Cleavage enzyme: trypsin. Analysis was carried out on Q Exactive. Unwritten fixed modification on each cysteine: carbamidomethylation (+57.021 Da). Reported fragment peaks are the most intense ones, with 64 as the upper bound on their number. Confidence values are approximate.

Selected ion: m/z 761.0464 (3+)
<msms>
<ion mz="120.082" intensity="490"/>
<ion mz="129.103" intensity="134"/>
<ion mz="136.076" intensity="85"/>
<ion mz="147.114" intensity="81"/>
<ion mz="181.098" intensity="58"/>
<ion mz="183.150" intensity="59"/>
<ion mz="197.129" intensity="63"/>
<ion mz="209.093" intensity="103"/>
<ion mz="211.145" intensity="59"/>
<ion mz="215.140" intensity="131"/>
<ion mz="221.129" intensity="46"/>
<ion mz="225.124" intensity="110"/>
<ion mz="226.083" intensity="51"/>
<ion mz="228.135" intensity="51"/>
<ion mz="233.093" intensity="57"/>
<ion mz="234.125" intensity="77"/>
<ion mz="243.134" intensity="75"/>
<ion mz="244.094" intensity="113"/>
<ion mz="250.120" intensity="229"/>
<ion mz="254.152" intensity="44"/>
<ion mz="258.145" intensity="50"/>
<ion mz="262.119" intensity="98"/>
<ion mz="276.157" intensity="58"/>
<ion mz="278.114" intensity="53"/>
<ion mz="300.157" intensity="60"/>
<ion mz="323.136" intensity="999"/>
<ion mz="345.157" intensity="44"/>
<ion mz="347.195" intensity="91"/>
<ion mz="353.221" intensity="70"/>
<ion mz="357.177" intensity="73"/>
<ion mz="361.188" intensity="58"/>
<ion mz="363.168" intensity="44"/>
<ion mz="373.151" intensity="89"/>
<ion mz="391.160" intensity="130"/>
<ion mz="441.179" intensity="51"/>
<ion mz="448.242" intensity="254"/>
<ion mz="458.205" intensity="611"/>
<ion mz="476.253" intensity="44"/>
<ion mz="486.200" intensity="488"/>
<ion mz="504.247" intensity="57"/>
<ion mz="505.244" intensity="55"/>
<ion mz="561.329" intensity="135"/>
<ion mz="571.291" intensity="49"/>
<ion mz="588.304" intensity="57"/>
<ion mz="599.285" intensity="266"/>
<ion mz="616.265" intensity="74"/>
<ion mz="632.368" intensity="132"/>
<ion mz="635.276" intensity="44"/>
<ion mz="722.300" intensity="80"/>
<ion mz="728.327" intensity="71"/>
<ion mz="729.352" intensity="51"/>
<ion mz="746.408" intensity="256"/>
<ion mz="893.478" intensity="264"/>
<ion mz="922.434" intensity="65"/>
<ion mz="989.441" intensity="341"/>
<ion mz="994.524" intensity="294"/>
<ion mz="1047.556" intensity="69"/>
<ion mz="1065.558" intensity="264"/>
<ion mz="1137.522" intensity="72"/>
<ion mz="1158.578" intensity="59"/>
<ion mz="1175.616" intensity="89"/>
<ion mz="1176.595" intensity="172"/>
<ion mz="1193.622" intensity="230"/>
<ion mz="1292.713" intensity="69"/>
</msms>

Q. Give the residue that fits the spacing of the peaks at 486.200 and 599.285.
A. A difference of 113.085 is observed; it matches leucine or isoleucine (L/I), residue mass 113.084.

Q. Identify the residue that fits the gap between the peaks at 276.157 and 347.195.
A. Gap 71.038: alanine (A), residue mass 71.037.

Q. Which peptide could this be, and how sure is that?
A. [-17.0265]-QPNYLENFVQATFNALTAEK
Est. probability: 99%

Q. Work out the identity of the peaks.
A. 147.114 y1+; 276.157 y2+; 347.195 y3+; 448.242 y4+; 561.329 y5+; 632.368 y6+; 746.408 y7+; 893.478 y8+; 994.524 y9+; 1065.558 y10+; 1193.622 y11+; 209.093 b2+; 323.136 b3+; 486.200 b4+; 599.285 b5+; 728.327 b6+; 989.441 b8+; 129.103 y1-H2O+; 258.145 y2-H2O+; 1047.556 y10-H2O+; 1175.616 y11-H2O+; 1176.595 y11-NH3+; 588.304 y11-H2O++; 181.098 a2+; 458.205 a4+; 571.291 a5+; 197.129 int LT-H2O; 215.140 int LT; 225.124 int LE-H2O; 226.083 int EN-H2O; 228.135 int VQ; 234.125 int NF-CO; 243.134 int LE; 244.094 int EN; 250.120 int NY-CO; 262.119 int NF; 278.114 int NY; 345.157 int TFN-H2O; 357.177 int LEN; 361.188 int NFV; 363.168 int TFN; 373.151 int ENF-H2O; 391.160 int ENF; 504.247 int LENF; 120.082 F immonium; 136.076 Y immonium

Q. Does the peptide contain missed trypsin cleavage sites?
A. No, none.